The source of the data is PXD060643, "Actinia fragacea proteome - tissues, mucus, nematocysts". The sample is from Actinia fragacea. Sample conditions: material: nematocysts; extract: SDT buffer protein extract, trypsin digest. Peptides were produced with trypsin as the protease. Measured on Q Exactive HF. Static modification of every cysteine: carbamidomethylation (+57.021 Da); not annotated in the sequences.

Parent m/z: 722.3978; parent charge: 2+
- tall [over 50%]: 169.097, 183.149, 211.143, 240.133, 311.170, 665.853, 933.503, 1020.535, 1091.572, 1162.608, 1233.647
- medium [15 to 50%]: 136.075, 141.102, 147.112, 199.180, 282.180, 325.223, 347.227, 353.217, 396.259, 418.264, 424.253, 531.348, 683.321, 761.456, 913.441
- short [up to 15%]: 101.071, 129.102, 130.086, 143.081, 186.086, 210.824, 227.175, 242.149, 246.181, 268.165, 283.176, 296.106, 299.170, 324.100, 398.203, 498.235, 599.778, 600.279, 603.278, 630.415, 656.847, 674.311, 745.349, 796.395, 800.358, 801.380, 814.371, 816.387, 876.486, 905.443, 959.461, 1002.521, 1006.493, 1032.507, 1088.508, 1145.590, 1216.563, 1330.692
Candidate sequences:
- LPAAASGDMVLATVK [0.99]
Formula: C63H110N16O20S; Precursor error: +0.5 ppm; Bond coverage: 14 of 14
Annotation: y1-H2O 129.102, y1-NH3 130.086, internal-PA-CO 141.102, internal-AA 143.081, y1 147.112, internal-PA 169.097, a2 183.149, b2 211.143, internal-PAA 240.133, y2 246.181, b3 282.180, internal-PAAA 311.170, a4 325.223, y3 347.227, b4 353.217, a5 396.259, internal-PAAAS 398.203, y4 418.264, b5 424.253, y5 531.348, y6 630.415, y14-H2O^2+ 656.847, y14^2+ 665.853, y7 761.456, b9 814.371, y8 876.486, b10 913.441, y9 933.503, y10-H2O 1002.521, y10 1020.535, y11 1091.572, y12-NH3 1145.590, y12 1162.608, y13 1233.647, y14 1330.692
Further peaks fit a co-eluting peptide: ILQEYINAGYMK [z=2] - b2 227.175, y4 498.235, y7 796.395, y8 959.461, y9 1088.508, y10 1216.563